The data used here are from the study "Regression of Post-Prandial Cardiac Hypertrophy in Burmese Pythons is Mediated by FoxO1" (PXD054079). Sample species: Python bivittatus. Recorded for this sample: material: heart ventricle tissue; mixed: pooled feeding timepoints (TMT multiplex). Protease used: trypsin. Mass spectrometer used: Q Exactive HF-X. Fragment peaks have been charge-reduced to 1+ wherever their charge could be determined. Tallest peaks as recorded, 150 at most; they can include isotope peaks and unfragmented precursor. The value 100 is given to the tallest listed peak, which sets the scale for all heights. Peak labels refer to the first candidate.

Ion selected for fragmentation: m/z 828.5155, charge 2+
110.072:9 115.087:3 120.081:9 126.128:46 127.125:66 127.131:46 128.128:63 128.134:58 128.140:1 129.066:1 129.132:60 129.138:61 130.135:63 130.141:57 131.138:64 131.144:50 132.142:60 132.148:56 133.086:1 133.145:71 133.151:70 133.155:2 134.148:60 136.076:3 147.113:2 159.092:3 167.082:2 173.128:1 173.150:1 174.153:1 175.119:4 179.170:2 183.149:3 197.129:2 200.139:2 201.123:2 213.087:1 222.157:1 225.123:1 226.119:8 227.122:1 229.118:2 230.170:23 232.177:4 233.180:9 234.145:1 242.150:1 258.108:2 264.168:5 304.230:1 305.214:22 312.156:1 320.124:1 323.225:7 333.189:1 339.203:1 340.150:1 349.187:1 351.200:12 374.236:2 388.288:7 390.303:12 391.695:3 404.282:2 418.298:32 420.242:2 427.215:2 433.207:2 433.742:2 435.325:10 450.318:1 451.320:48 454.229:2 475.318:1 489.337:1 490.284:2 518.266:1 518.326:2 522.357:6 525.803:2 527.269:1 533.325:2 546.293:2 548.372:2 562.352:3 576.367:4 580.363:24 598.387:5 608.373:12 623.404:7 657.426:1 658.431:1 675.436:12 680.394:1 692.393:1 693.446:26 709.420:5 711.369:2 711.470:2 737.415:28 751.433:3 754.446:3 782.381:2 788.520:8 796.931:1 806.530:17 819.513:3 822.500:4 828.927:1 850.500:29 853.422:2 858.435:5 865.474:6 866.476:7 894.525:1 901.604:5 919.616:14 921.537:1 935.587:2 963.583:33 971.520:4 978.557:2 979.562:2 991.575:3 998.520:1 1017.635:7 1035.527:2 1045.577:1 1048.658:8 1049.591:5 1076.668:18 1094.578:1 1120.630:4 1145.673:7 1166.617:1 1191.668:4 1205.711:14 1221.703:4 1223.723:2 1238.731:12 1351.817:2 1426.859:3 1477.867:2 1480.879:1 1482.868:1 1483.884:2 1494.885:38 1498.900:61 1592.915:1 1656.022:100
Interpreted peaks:
- y1, 451.32
- y2, 580.36
- y3, 693.45
- y4, 806.53
- y5, 919.62
- y6, 1048.66
- y7, 1238.73
- b1, 418.30
- b2, 608.37
- b3, 737.42
- b4, 850.50
- b5, 963.58
- b6, 1076.67
- b7, 1205.71
- y2-H2O, 562.35
- y3-H2O, 675.44
- y4-H2O, 788.52
- y5-H2O, 901.60
- y7-NH3, 1221.70
- a1, 390.30
- a3, 709.42
- a4, 822.50
- a5, 935.59
- prec-H2O++, 819.51
- prec, 1656.02
- int(W(kyn)E), 320.12
- int(W(kyn)EL), 433.21
- int(W(kyn)ELL), 546.29
- W immonium, 159.09
- whole tag, 305.21
- reporter ion, 126.13
- reporter ion, 127.13
- reporter ion, 127.13
- reporter ion, 128.13
- reporter ion, 128.13
- reporter ion, 128.14
- reporter ion, 129.13
- reporter ion, 129.14
- reporter ion, 130.14
- reporter ion, 130.14
- reporter ion, 131.14
- reporter ion, 131.14
- reporter ion, 132.14
- reporter ion, 132.15
- reporter ion, 133.15
- reporter ion, 133.15
- reporter ion, 133.16
- reporter ion, 134.15
Suggested sequence: (tmtpro)-LW(kyn)ELLLEK(tmtpro), 0.90
Mods: a TMTpro tag on the N-terminus, oxidation to kynurenine on W2 and a TMTpro tag on K8 | Calculated monoisotopic mass: 1655.0155 Da | Mass error: +0.6 ppm | Cleavages seen: 7 of 7 | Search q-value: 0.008 | Protein: Spectrin alpha chain, non-erythrocytic 1 (SPTAN1, A0A9F2WB58) | Protein positions: 142-149 | Taxon: Python bivittatus | Neutral mass: 1655.016 Da | Residues whose order the peaks leave open: none